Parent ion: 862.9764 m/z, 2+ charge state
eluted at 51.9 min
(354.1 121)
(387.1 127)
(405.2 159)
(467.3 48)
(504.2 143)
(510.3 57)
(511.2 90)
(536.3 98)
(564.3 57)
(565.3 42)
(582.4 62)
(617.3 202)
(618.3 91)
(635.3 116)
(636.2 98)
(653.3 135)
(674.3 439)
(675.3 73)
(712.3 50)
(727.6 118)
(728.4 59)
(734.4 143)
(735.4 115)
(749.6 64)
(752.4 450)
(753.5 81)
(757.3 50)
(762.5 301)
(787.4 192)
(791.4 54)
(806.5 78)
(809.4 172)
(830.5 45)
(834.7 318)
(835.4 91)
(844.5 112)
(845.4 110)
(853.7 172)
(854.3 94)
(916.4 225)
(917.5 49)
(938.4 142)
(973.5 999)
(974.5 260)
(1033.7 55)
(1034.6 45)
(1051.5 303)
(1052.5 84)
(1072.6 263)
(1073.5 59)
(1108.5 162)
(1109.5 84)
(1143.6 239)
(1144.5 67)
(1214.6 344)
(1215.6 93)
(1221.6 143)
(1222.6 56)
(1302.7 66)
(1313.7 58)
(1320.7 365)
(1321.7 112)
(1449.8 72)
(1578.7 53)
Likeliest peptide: SNPLVAAVGEIGLVEEK
Conf.: 99%
Theoretical neutral mass: 1723.9356 Da | Intensity explained: 79% | Bond coverage: 14 of 16 | Measured neutral mass: 1723.938 Da
Peaks accounted for: y3-H2O 387.1, y3 405.2, y4 504.2, b5 511.2, b6-H2O 564.3, b6 582.4, y5 617.3, y5 iso1 618.3, b7-H2O 635.3, b7 653.3, y6 674.3, y6 iso1 675.3, b8-H2O 734.4, b8 752.4, b8 iso1 753.5, y15++ 762.5, y7 787.4, b9-H2O 791.4, b9 809.4, y8 916.4, y8 iso1 917.5, b10 938.4, y9 973.5, y9 iso1 974.5, b11-H2O 1033.7, b11 1051.5, b11 iso1 1052.5, y10 1072.6, y10 iso1 1073.5, b12 1108.5, b12 iso1 1109.5, y11 1143.6, y11 iso1 1144.5, y12 1214.6, y12 iso1 1215.6, b13 1221.6, b13 iso1 1222.6, b14-H2O 1302.7, y13 1313.7, b14 1320.7, b14 iso1 1321.7, b15 1449.8, b16 1578.7

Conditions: Sample details: run type: standard; material: synthetic tryptic peptide pool. Instrument: Orbitrap Fusion ETD; fragmentation: CID. Fragments were measured at unit resolution, so match them within 0.5 m/z. Material: synthetic peptides.